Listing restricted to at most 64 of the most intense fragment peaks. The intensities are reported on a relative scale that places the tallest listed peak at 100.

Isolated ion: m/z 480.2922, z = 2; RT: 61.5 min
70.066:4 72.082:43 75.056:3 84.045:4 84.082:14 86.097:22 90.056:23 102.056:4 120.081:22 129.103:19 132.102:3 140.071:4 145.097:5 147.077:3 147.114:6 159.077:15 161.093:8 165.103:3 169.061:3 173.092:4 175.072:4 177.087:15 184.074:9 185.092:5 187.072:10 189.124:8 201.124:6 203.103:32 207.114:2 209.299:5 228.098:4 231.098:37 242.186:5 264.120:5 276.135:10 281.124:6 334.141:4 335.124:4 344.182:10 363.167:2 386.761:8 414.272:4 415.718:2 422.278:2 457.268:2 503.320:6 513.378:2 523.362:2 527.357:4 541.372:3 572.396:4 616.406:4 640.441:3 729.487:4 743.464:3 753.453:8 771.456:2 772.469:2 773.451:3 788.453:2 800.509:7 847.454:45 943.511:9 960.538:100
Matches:
#1 TEILKSVVA (confident)
Mods: none
Chemical formula: C43H78N10O14
Theoretical neutral mass: 958.5699 Da
Precursor mass error: -0.1 ppm
Protein match: Prohibitin 1 (PHB1, P35232)
Position in protein: 124-132
Stretches of unproven order: T1-E2, K5-V7
Fragment annotation: Imm-V 72.082; Imm-E-H2O 84.045; Imm-K-NH3 84.082; Imm-L/I 86.097; y1 90.056; Imm-E 102.056; y2 189.124; a2 203.103; b2 231.098; b3 344.182; int KSVV 414.272; b4 457.268; y5 503.320; y6 616.406; y7 729.487; a7 743.464; b7-H2O 753.453; b7 771.456

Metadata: organism=Homo sapiens. Sample conditions: material: ovarian tumor tissue; clinical group: high-grade serous ovarian carcinoma; extract: MHC class I immunoprecipitated peptides (W6/32). The peptides were measured without protease digestion. Tandem mass spectra were obtained on Q Exactive HF.